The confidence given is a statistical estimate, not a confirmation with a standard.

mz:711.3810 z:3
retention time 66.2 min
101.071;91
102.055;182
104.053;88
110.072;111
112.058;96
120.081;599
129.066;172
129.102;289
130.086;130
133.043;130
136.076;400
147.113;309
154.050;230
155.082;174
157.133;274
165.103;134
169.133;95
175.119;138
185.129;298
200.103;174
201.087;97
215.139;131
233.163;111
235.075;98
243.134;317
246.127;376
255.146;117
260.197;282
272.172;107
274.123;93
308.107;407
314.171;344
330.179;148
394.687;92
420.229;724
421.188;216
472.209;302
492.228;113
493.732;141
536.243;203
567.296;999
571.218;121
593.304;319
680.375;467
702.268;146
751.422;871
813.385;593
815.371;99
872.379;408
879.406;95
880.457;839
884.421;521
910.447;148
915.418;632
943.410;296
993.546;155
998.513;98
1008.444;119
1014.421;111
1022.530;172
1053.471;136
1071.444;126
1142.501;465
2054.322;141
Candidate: [Gln->pyro-Glu]-QAMQEKPLILLAGYSAYPR (90%)
Calculated monoisotopic mass: 2131.1136 Da
Error: +3.5 ppm
Matched intensity: 21%
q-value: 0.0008
Protein: Serine hydroxymethyltransferase (glyA, S6A353)
Location: 223-241
Residues the ladder does not order: Q1-E5, K6-I9, G13-Y14, S15-Y17
Ions assigned: y1 +R at 175.12 | y2 +P at 272.17 | y5 +SAY at 593.30 | y7 +GY at 813.39 | y8 +A at 884.42 | b5 at 571.22 | b9 at 1022.53 | y2-NH3 at 255.15 | b13-NH3^2+ at 680.38 | a2 at 155.08 | imm Q at 101.07 | imm E at 102.06 | imm M at 104.05 | imm Y at 136.08
Probably co-isolated: SM[Oxidation]IGHC[Carbamidomethyl]LGAAGALEAIFC[Carbamidomethyl]IK (3+, m/z 712.35): y1 at 147.11 | b2 at 235.08 | y2 at 260.20 | y3 at 420.23 | y4 at 567.30 | b6 at 702.27 | y6 at 751.42 | b8 at 872.38 | y7 at 880.46 | b9 at 943.41 | y8 at 993.55 | b12 at 1142.50

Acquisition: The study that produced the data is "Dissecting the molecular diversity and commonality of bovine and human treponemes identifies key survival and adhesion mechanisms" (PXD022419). Experimental condition: organism: Treponema pedis; material: cell pellet. The protease used was trypsin. Analysis was carried out on Q Exactive.